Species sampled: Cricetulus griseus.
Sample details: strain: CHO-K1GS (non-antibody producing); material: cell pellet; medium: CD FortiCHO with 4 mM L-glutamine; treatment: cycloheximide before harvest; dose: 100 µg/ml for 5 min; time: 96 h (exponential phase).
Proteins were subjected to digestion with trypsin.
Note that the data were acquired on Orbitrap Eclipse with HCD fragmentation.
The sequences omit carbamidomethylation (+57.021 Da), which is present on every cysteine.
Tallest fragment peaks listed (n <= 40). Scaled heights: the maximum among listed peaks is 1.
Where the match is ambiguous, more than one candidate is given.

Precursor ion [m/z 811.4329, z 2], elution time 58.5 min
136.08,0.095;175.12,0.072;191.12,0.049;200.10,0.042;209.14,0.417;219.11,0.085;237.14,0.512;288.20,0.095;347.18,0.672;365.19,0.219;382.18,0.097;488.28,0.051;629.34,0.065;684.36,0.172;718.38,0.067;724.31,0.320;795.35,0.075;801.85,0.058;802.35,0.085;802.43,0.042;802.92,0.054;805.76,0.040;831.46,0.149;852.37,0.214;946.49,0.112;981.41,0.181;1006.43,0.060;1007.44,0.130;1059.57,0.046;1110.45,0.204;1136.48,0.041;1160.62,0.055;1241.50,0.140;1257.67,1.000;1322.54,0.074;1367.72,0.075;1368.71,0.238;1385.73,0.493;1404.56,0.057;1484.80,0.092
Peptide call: HVQPTLDLTEAELR - 99%
PTMs: none
Formula: C70H116N20O24
Theoretical neutral mass: 1620.8471 Da
Precursor mass error: +2.5 ppm
Intensity explained: 70%
Backbone bonds with an ion: 11 of 13
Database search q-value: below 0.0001
Neutral mass: 1620.851 Da
Labelled peaks: y1 = 175.12 | a2 = 209.14 | b2 = 237.14 | y2 = 288.20 | b3-H2O = 347.18 | b3 = 365.19 | y4 = 488.28 | y11 2+ = 629.34 | y12-H2O 2+ = 684.36 | y6 = 718.38 | parent-H2O 2+ = 802.43 | parent-NH3 2+ = 802.92 | y7 = 831.46 | y8 = 946.49 | y9 = 1059.57 | y10 = 1160.62 | y11 = 1257.67 | y12-H2O = 1367.72 | y12-NH3 = 1368.71 | y12 = 1385.73 | y13 = 1484.80
Further peaks fit a co-eluting peptide: AFYMEEGAPYCER, charge 2, m/z 811.84; its peaks: b2 = 219.11 | b3 = 382.18 | y5 = 724.31 | y6 = 795.35 | y7 = 852.37 | y8 = 981.41 | y9 = 1110.45 | y10 = 1241.50 | y11 = 1404.56